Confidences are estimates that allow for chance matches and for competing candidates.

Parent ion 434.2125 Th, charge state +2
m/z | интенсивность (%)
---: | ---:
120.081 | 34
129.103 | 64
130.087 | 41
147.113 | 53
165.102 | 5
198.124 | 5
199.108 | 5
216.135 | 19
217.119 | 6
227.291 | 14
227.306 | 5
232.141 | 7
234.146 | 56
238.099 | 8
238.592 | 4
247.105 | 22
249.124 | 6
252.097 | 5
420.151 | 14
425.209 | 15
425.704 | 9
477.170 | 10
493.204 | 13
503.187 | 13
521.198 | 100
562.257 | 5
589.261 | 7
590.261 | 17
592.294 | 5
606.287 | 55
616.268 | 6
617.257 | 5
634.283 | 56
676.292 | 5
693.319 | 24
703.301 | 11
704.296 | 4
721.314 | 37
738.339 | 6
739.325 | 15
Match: RC[+45.9877]NTLSK
Confidence in the match: highly likely
Mods: methylthio (MMTS) blocking on C2
Chemical formula: C33H62N12O11S2
Precursor mass error: +0.2 ppm
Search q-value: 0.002
Stretches of unproven order: R1-N3
Assigned peaks:
147.113 → y1
234.146 → y2
420.151 → b3
521.198 → b4
634.283 → b5
721.314 → b6
129.103 → y1-H2O
130.087 → y1-NH3
216.135 → y2-H2O
217.119 → y2-NH3
503.187 → b4-H2O
252.097 → b4-H2O++
616.268 → b5-H2O
617.257 → b5-NH3
703.301 → b6-H2O
493.204 → a4
606.287 → a5
693.319 → a6
425.209 → prec-H2O++
425.704 → prec-NH3++

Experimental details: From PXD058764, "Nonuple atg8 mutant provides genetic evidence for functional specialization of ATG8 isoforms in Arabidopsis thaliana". Sample origin: Arabidopsis thaliana. Conditions of this sample: strain: Col-0; material: seedlings, 7-day-old; extract: streptavidin pull-down of biotinylated proteins, on-bead trypsin digest. Proteins were proteolysed with trypsin. Setup: Orbitrap Exploris 480, HCD.